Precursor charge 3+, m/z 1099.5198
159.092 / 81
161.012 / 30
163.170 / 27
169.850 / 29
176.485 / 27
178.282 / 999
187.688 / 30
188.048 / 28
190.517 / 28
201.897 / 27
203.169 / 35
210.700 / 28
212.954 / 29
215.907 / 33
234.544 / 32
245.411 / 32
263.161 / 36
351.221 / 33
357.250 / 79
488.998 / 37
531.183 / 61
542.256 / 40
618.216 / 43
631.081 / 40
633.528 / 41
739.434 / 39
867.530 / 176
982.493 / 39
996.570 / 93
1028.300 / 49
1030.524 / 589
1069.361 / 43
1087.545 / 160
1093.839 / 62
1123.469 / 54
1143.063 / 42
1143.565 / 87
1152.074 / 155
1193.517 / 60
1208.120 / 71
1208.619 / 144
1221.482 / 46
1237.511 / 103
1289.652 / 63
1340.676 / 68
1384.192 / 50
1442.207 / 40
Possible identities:
1. WDNDSTYIQNPPFFEEMSVEPGKVEPLK (prob. 0.90)
Modifications: none
Calculated mass: 3295.5383 Da
Bond coverage: 9 of 27
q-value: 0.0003
Peak labels:
y3 357.250
y8 867.530
y9 996.570
y18²⁺ 1030.524
y19²⁺ 1087.545
y21²⁺ 1208.120
y22²⁺ 1289.652
b4 531.183
b5 618.216
b9 1123.469
b10 1237.511
y20-NH3²⁺ 1143.063
parent-NH3³⁺ 1093.839
W immonium 159.092
y20-NH3²⁺+i 1143.565
y21²⁺+i 1208.619

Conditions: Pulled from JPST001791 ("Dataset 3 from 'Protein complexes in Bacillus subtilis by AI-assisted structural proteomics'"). Sample organism: Bacillus subtilis subsp. subtilis str. 168. Conditions of this sample: strain: 168; material: cells, soluble proteome; treatment: in-cell crosslinking with DSSO; extract: crosslinked peptides enriched by cation exchange and size exclusion chromatography. Digestion of the proteins employed trypsin. Instrument for these spectra: Orbitrap Fusion Lumos.